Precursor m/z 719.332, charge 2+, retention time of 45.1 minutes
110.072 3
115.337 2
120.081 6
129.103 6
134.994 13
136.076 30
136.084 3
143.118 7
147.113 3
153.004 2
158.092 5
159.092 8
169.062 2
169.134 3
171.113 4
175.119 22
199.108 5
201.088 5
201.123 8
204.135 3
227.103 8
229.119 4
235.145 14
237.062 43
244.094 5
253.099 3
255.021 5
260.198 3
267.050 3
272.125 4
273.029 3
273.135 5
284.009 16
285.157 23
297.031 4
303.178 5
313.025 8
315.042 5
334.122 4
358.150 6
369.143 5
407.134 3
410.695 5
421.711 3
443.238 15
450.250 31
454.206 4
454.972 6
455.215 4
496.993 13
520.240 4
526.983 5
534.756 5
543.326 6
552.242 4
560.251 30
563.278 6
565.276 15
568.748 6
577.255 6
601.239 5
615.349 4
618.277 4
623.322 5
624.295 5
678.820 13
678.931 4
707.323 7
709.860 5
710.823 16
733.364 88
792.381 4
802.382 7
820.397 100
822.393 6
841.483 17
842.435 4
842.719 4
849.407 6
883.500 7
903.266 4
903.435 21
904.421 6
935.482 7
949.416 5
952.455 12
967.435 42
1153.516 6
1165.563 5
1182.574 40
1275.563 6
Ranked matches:
#1 LGNWM[Oxidation]SPADFQR (99%)
Calculated mass: 1436.6507 Da
Explained intensity: 47%
Observed mass: 1436.649 Da
Ions assigned: 120.08 = Imm-F | 143.12 = a2 | 158.09 = y1-NH3 | 159.09 = Imm-W | 171.11 = b2 | 175.12 = y1 | 285.16 = b3 | 303.18 = y2 | 334.12 = int. WM[Oxidation] | 358.15 = int. GNW | 450.25 = y3 | 454.21 = b4-NH3 | 565.28 = y4 | 568.75 = y9-NH3²⁺ | 577.26 = y9²⁺ | 601.24 = b5-NH3 | 618.28 = b5 | 710.82 = parent-NH3²⁺ | 733.36 = y6 | 802.38 = y7-H2O | 820.40 = y7 | 903.44 = y8-CH4SO | 949.42 = y8-H2O | 967.44 = y8 | 1153.52 = y9

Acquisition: Taxon: Homo sapiens. Fragmented using HCD.